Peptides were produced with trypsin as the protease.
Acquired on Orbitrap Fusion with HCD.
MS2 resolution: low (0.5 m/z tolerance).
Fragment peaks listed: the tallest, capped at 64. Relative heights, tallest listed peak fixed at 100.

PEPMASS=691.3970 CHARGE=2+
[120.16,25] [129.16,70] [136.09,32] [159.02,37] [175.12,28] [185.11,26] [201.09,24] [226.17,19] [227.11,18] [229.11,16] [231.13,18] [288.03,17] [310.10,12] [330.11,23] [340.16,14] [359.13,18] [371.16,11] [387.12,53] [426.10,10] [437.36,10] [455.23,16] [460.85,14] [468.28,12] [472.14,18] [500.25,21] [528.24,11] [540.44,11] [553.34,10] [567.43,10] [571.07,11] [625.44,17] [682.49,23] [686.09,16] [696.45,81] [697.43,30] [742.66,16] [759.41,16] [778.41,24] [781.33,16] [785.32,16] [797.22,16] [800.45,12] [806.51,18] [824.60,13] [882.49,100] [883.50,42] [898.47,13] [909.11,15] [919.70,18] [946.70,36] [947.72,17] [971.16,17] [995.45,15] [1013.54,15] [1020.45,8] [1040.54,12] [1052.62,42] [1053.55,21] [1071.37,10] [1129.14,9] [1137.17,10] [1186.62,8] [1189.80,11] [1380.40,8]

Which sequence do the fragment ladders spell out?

Since the precursor at m/z 691.3970 has charge 2+, its neutral mass is 1380.779 Da.

Reading from the C-terminal end, the y series starts at water plus a proton (19.018):
y1 175.12: +156.10 = R
y2 288.03: +112.91 = L/I
y? 696.45: +408.42 = a gap (residues unknown)
y? 882.49: +186.04 = W
y? 1052.62: +170.13 = a gap consistent with A + V, or G + L/I
Remainder from the last y ion to MH+: 329.17 = a gap (residues unknown)

b-ion series, N-terminus onward, starting at 1.007 (a proton):
b2 231.13: +230.12 = a gap consistent with D + D, or E + T, or M + V
b3 330.11: +98.98 = V
b4 387.12: +57.01 = G
b5 500.25: +113.13 = L/I
b? 995.45: +495.20 = a gap (residues unknown)
From: last b ion; to: whole peptide (MH+ - H2O); difference: 368.33 = a gap (residues unknown)

Between the cleavages of b 995.45 and y 696.45, by the precursor mass: 309.11 = a gap (residues unknown)
Between the cleavages of b 995.45 and y 288.03, by the precursor mass: 99.31 = V

These steps get as far as (230.12 Da)VGLW(309.11 Da)VLR, leaving the gaps open. I and L are not distinguished.

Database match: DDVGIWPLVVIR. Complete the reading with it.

- DD: calculated 230.054, observed 230.12
- PLV: calculated 309.205, observed 309.11
Its calculated mass is 1380.777 Da, and the precursor gives 1380.779.

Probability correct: 0.99
Annotated peaks: 159.02 immonium W | 175.12 y1 | 231.13 b2 | 288.03 y2 | 330.11 b3 | 359.13 a4 | 387.12 b4 | 468.28 y4-H2O | 472.14 a5 | 500.25 b5 | 682.49 precursor-H2O 2+ | 696.45 y6 | 697.43 y6 isotope | 882.49 y7 | 883.50 y7 isotope | 995.45 b9 | 1052.62 y9 | 1053.55 y9 isotope